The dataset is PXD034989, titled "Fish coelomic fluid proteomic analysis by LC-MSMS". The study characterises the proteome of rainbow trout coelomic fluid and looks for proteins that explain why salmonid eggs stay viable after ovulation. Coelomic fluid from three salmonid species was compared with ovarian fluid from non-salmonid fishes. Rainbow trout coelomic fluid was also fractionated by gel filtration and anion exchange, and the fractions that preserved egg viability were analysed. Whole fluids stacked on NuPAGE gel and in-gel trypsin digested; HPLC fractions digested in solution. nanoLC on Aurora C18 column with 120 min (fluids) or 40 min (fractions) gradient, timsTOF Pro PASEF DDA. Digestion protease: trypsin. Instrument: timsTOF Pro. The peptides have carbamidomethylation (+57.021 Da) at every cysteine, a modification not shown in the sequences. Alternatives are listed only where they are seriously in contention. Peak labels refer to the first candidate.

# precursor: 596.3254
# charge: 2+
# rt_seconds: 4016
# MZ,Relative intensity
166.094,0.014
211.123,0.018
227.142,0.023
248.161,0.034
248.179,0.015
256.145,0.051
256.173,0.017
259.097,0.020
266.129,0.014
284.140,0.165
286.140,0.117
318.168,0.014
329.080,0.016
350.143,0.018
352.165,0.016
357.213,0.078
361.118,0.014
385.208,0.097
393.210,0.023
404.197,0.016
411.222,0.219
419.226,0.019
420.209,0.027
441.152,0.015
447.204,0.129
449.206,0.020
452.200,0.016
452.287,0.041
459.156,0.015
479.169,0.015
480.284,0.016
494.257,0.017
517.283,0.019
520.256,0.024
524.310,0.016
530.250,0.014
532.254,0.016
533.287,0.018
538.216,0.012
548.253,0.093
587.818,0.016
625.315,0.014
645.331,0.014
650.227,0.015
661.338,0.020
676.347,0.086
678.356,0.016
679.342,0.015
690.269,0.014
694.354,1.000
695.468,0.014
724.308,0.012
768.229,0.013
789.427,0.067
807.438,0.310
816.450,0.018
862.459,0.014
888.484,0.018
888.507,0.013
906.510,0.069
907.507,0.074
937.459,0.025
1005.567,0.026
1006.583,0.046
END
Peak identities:
ion	m/z
y2	248.161
y3	411.222
y5	694.354
y6	807.438
y7	906.510
y8	1005.567
b3	286.140
b4	385.208
y3-H2O	393.210
y5-H2O	676.347
y6-H2O	789.427
y7-H2O	888.507
b5-H2O	480.284
a4	357.213
precursor-NH3++	587.818
int PW-CO	256.145
int PW	284.140
int PWY	447.204
int PWYT	548.253
y7 M+1	907.507
Peptide matches:
1) GEVVIPWYTK	99%
Chemical formula: C58H86N12O15
Calculated mass: 1190.6336 Da
Intensity explained: 77%
Bonds covered: 6 of 9
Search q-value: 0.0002
Residues the ladder does not order: G1-E2, P6-W7, T9-K10